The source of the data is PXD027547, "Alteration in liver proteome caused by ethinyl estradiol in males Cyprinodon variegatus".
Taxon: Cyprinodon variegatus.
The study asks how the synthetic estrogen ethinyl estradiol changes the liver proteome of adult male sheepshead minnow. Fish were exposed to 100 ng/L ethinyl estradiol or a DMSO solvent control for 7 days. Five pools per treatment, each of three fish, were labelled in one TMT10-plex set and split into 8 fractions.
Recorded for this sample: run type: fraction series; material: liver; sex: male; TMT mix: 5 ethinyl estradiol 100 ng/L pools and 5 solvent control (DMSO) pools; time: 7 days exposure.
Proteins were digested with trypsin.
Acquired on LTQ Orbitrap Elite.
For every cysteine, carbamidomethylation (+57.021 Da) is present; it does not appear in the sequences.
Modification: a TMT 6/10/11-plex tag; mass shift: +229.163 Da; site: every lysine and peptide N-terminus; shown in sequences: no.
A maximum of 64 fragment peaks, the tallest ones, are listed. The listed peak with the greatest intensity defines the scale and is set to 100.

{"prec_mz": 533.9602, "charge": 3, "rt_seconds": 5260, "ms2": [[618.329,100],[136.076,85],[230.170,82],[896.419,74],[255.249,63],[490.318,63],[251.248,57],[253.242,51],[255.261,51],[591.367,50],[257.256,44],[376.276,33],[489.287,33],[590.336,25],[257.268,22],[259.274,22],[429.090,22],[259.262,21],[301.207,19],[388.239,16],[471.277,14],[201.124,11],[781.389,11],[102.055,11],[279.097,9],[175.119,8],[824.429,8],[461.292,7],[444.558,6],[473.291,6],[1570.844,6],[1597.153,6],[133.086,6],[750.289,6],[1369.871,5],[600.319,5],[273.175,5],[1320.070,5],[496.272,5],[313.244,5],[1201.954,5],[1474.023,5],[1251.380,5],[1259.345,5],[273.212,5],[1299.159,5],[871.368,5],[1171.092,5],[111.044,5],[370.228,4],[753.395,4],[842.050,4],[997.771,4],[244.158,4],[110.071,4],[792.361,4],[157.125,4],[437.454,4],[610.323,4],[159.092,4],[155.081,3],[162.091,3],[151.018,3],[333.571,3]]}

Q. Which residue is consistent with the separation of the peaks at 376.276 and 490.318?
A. Here the gap is 114.042, a match for asparagine (N) with its residue mass of 114.043.

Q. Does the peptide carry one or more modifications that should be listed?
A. No modification to report.

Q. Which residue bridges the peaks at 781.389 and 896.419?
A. Observed difference: 115.030. Matching residue: aspartate (D). Residue mass: 115.027.

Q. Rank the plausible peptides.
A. ASTEYDLTNK
Certainty: very strong
Close rivals: -

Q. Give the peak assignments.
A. 102.055 Imm-E | 136.076 Imm-Y | 230.170 whole tag | 273.212 a1 | 279.097 int(YD) | 301.207 b1 | 370.228 b2-H2O | 376.276 y1 | 388.239 b2 | 461.292 a3 | 471.277 b3-H2O | 473.291 y2-NH3 | 489.287 b3 | 490.318 y2 | 590.336 a4 | 591.367 y3 | 600.319 b4-H2O | 618.329 b4 | 753.395 a5 | 781.389 b5 | 896.419 b6

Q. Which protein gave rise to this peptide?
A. Large ribosomal subunit protein uL3 (A0A3Q2E9A5), residues 294 to 303 (other genes whose proteins hold it: 1).

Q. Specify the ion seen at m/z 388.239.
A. m/z 388.239 = b2; the first 2 residues (AS), charge 1+.

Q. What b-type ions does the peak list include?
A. b1, b2, b3, b4, b5 and b6.

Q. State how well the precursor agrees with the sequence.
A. Calculation gives m/z 533.9592, hence an error of +1.9 ppm.